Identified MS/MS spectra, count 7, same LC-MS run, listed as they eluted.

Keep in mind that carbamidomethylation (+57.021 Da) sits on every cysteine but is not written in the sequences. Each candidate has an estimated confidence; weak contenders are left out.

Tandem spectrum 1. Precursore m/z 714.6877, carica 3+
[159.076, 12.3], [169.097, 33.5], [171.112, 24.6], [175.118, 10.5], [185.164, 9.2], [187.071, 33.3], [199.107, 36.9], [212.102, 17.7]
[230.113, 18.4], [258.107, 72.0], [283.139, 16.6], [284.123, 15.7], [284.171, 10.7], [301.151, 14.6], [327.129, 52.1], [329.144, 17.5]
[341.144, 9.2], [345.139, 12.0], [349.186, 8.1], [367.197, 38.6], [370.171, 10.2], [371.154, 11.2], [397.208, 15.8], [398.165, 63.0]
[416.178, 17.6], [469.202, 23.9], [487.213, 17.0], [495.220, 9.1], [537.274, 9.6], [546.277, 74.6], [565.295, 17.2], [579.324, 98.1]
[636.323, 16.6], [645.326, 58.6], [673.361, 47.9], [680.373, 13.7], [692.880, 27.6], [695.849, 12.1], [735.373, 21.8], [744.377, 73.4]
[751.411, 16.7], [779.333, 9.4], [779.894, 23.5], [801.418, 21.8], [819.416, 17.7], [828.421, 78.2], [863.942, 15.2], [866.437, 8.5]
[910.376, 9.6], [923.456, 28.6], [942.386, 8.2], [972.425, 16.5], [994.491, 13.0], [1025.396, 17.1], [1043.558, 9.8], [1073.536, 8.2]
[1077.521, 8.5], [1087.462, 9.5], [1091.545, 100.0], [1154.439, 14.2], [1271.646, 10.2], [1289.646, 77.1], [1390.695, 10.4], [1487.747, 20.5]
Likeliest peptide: ADAASAPAPTPTPAGDATPPTHK
How sure: confident
Runners-up: none found
Explained peaks: 284.171 [y(2) +HK]; 579.324 [y(5) +PPT]; 680.373 [y(6) +T]; 751.411 [y(7) +A]; 866.437 [y(8) +D]; 923.456 [y(9) +G]; 994.491 [y(10) +A]; 1091.545 [y(11) +P]; 546.277 [y(11)++]; 1289.646 [y(13) +PT]; 645.326 [y(13)++]; 1390.695 [y(14) +T]; 695.849 [y(14)++]; 1487.747 [y(15) +P]; 744.377 [y(15)++]; 779.894 [y(16)++ +A]; 828.421 [y(17)++ +P]; 863.942 [y(18)++ +A]; 187.071 [b(2) +AD]; 258.107 [b(3) +A]; 329.144 [b(4) +A]; 416.178 [b(5) +S]; 487.213 [b(6) +A]; 1073.536 [y(11)-H2O]; 537.274 [y(11)-H2O++]; 1271.646 [y(13)-H2O]; 636.323 [y(13)-H2O++]; 735.373 [y(15)-H2O++]; 819.416 [y(17)-H2O++]; 398.165 [b(5)-H2O]; 469.202 [b(6)-H2O]; 159.076 [a(2)]; 230.113 [a(3)]; 301.151 [a(4)]; 169.097 [internal AP]; 171.112 [internal PT-CO]; 199.107 [internal PT]; 341.144 [internal PAGD]; 345.139 [internal DAAS]; 367.197 [internal PAPT]; 397.208 [internal PTPT]; 565.295 [internal PAPTPT]

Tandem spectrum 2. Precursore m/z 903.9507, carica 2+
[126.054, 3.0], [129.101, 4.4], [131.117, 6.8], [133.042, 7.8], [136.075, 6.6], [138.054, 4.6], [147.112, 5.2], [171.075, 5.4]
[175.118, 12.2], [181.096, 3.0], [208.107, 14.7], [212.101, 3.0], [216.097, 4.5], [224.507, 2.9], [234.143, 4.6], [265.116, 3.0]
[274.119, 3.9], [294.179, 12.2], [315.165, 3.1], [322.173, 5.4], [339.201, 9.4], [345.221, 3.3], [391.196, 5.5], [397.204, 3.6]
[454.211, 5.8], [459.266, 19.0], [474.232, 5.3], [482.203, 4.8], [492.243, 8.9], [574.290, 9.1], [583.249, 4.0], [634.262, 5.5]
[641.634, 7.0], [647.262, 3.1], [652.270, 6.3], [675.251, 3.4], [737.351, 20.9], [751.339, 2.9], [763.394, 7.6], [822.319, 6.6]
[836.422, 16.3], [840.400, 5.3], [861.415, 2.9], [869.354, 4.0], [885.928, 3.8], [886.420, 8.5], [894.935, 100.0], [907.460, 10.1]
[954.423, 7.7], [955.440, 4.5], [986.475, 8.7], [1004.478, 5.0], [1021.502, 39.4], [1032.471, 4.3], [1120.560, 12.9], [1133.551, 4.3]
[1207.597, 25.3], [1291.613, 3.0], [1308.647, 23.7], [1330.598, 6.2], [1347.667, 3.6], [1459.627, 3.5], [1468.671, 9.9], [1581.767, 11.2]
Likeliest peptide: QPLCTSVNAVYDNAVR
How sure: fairly confident
Runners-up: none found
Explained peaks: 175.118 [y(1) +R]; 345.221 [y(3) +AV]; 459.266 [y(4) +N]; 574.290 [y(5) +D]; 737.351 [y(6) +Y]; 836.422 [y(7) +V]; 907.460 [y(8) +A]; 1021.502 [y(9) +N]; 1120.560 [y(10) +V]; 1207.597 [y(11) +S]; 1308.647 [y(12) +T]; 1468.671 [y(13) +C]; 1581.767 [y(14) +L]; 339.201 [b(3) +QPL]; 1004.478 [y(9)-NH3]; 1291.613 [y(12)-NH3]; 208.107 [b(2)-H2O]; 322.173 [b(3)-NH3]; 482.203 [b(4)-NH3]; 583.249 [b(5)-NH3]; 954.423 [b(9)-NH3]; 1330.598 [b(12)-H2O]; 894.935 [parent-H2O++]; 274.119 [internal LC]; 133.042 [Imm-C(cam)]; 136.075 [Imm-Y]

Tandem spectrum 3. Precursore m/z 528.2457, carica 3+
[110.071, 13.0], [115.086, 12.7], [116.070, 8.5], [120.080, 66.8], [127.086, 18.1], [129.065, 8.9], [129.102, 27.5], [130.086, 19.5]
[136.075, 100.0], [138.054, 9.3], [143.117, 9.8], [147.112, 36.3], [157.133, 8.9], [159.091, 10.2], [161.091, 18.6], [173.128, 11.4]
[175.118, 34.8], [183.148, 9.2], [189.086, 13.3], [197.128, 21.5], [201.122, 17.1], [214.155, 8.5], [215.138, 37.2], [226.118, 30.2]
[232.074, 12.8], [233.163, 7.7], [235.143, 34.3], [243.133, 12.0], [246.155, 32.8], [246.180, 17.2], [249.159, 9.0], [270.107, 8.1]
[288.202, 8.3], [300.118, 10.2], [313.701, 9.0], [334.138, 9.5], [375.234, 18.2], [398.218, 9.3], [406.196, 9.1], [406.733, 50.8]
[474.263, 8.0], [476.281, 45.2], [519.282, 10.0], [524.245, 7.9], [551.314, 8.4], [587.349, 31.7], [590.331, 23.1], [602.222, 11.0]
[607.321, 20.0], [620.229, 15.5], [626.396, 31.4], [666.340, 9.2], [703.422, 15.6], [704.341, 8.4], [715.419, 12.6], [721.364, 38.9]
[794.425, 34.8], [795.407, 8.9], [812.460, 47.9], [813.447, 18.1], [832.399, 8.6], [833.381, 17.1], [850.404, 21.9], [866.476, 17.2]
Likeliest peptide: ACTDTALENMTSLR
How sure: confident
Runners-up: none found
Explained peaks: 175.118 [y(1) +R]; 288.202 [y(2) +L]; 375.234 [y(3) +S]; 476.281 [y(4) +T]; 607.321 [y(5) +M]; 721.364 [y(6) +N]; 850.404 [y(7) +E]; 232.074 [b(2) +AC]; 620.229 [b(6)]; 704.341 [y(6)-NH3]; 832.399 [y(7)-H2O]; 833.381 [y(7)-NH3]; 602.222 [b(6)-H2O]

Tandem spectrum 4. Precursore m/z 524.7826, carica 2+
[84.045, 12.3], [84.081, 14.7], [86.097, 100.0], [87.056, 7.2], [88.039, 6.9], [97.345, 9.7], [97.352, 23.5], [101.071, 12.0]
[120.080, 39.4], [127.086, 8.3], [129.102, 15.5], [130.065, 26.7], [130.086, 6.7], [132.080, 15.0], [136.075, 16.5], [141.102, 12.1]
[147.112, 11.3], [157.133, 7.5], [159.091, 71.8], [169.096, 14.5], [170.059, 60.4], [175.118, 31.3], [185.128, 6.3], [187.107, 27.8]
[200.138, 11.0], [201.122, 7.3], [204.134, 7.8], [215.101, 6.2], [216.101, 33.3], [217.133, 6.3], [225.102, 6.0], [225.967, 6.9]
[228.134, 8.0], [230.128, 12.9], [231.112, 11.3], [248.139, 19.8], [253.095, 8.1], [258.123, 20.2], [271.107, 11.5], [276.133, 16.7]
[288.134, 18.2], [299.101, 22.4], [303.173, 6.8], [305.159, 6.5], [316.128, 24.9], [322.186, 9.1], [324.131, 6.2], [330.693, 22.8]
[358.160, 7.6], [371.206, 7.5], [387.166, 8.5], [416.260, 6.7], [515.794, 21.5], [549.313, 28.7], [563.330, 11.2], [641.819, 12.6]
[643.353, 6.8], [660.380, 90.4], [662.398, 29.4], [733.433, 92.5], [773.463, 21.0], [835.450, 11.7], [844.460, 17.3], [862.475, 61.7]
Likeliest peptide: WEAINIFR
How sure: confident
Runners-up: none found
Explained peaks: 175.118 [y(1) +R]; 322.186 [y(2) +F]; 549.313 [y(4) +NI]; 662.398 [y(5) +I]; 733.433 [y(6) +A]; 862.475 [y(7) +E]; 316.128 [b(2) +WE]; 387.166 [b(3) +A]; 305.159 [y(2)-NH3]; 844.460 [y(7)-H2O]; 288.134 [a(2)]; 157.133 [internal AI-CO]; 185.128 [internal AI]; 200.138 [internal IN-CO]; 228.134 [internal IN]; 84.045 [Imm-E-H2O]; 86.097 [Imm-L/I]; 87.056 [Imm-N]; 120.080 [Imm-F]; 159.091 [Imm-W]
Further peaks fit a co-eluting peptide: QFLPFLQR [z=2] - 276.133 [b(2)]; 416.260 [y(3)]; 563.330 [y(4)]; 660.380 [y(5)]; 773.463 [y(6)]

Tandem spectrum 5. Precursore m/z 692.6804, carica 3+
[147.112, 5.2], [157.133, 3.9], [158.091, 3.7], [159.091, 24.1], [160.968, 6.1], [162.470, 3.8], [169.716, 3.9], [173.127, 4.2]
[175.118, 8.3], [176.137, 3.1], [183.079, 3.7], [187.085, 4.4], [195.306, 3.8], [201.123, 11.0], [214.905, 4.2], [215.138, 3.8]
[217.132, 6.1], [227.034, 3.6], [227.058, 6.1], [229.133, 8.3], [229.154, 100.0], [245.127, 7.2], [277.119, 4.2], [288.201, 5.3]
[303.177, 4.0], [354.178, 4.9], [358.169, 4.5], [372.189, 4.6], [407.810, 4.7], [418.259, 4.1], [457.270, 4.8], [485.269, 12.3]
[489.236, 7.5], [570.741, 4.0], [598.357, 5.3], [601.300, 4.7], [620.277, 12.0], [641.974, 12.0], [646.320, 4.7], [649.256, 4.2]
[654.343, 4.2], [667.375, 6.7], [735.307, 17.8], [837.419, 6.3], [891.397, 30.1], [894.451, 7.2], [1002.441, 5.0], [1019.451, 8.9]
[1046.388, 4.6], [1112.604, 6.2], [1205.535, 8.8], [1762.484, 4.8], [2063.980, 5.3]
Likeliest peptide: TSTANGLLLWQGVDMGEAGR
How sure: fairly confident
Runners-up: none found
Explained peaks: 175.118 [y(1) +R]; 303.177 [y(3) +AG]; 489.236 [y(5) +GE]; 245.127 [y(5)++]; 620.277 [y(6) +M]; 735.307 [y(7) +D]; 891.397 [y(9) +GV]; 1019.451 [y(10) +Q]; 1205.535 [y(11) +W]; 158.091 [y(1)-NH3]; 159.091 [Imm-W]

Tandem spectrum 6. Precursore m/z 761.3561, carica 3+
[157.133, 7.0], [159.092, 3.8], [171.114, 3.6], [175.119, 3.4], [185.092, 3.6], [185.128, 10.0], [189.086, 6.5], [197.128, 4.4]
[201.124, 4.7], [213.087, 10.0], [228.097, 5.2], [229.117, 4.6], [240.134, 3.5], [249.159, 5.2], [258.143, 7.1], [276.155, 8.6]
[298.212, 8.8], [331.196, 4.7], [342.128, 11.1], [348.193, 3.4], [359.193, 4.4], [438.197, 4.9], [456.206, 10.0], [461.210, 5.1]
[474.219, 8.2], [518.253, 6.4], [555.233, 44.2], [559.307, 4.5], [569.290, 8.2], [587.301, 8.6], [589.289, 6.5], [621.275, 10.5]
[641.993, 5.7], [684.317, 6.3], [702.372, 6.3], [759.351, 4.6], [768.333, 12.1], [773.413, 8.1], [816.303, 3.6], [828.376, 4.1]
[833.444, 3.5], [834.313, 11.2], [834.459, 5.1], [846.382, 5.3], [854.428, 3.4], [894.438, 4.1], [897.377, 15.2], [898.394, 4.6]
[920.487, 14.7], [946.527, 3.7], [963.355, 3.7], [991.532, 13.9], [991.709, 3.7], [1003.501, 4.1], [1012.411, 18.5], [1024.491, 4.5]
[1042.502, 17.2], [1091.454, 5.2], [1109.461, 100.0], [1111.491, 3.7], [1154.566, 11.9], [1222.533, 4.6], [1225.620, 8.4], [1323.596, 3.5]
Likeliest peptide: STGIDIGDSLTIPDEFTEDEK
How sure: confident
Runners-up: none found
Explained peaks: 276.155 [y(2) +EK]; 621.275 [y(5) +TED]; 768.333 [y(6) +F]; 897.377 [y(7) +E]; 1012.411 [y(8) +D]; 1109.461 [y(9) +P]; 555.233 [y(9)++]; 1222.533 [y(10) +I]; 1323.596 [y(11) +T]; 189.086 [b(2) +ST]; 359.193 [b(4) +GI]; 474.219 [b(5) +D]; 587.301 [b(6) +I]; 759.351 [b(8) +GD]; 846.382 [b(9) +S]; 258.143 [y(2)-H2O]; 1091.454 [y(9)-H2O]; 228.097 [b(3)-H2O]; 456.206 [b(5)-H2O]; 569.290 [b(6)-H2O]; 828.376 [b(9)-H2O]; 1042.502 [b(11)-H2O]; 331.196 [a(4)]; 559.307 [a(6)]; 171.114 [internal GI]; 185.092 [internal PD-CO]; 201.124 [internal SL]; 213.087 [internal PD]; 229.117 [internal ID]; 342.128 [internal PDE]

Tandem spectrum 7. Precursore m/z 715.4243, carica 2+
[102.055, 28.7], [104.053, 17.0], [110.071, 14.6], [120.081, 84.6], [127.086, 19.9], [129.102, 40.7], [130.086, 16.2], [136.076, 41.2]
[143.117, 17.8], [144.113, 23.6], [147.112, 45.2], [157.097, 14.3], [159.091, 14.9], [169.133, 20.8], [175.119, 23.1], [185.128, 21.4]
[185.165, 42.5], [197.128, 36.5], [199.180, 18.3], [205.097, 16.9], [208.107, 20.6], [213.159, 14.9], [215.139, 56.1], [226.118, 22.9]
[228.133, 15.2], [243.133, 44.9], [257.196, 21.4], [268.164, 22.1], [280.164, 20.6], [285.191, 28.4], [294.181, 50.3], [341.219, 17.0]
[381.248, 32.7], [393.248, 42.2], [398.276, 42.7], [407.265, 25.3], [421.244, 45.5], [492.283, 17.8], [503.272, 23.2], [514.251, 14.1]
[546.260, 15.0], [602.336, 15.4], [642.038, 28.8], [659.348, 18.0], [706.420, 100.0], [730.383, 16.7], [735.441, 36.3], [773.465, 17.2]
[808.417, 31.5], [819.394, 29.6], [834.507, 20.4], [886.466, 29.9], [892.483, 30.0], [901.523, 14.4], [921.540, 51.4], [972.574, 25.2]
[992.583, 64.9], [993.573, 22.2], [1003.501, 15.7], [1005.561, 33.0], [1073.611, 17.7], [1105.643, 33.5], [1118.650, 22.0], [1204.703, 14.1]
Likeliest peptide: QPVIASVSQLIFK
How sure: confident
Runners-up: none found
Explained peaks: 147.112 [y(1) +K]; 294.181 [y(2) +F]; 407.265 [y(3) +I]; 735.441 [y(6) +SQL]; 834.507 [y(7) +V]; 921.540 [y(8) +S]; 992.583 [y(9) +A]; 226.118 [b(2) +QP]; 129.102 [y(1)-H2O]; 130.086 [y(1)-NH3]; 208.107 [b(2)-H2O]; 421.244 [b(4)-NH3]; 492.283 [b(5)-NH3]; 892.483 [b(9)-H2O]; 1118.650 [b(11)-H2O]; 706.420 [parent-H2O++]; 381.248 [internal PVIA]; 120.081 [Imm-F]

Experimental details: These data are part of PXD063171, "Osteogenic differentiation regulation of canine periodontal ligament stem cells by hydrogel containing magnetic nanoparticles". Sample: Canis lupus lupus. The study tests whether an injectable silk fibroin hydrogel containing magnetic nanohydroxyapatite and/or osteogenic growth peptide promotes osteogenic differentiation of canine periodontal ligament stem cells. Proteomics of cells cultured with the different hydrogel formulations was used to identify the signalling pathways involved. Proteins extracted in urea/TEAB with protease inhibitor (EasyPep kit), reduced with TCEP, alkylated with iodoacetamide, digested 3 h, cleaned up, dried and resuspended in 0.1% formic acid; analysed on a Q Exactive. Conditions of this sample: material: periodontal ligament stem cells. Digestion was done with trypsin. The instrument in this experiment was Q Exactive.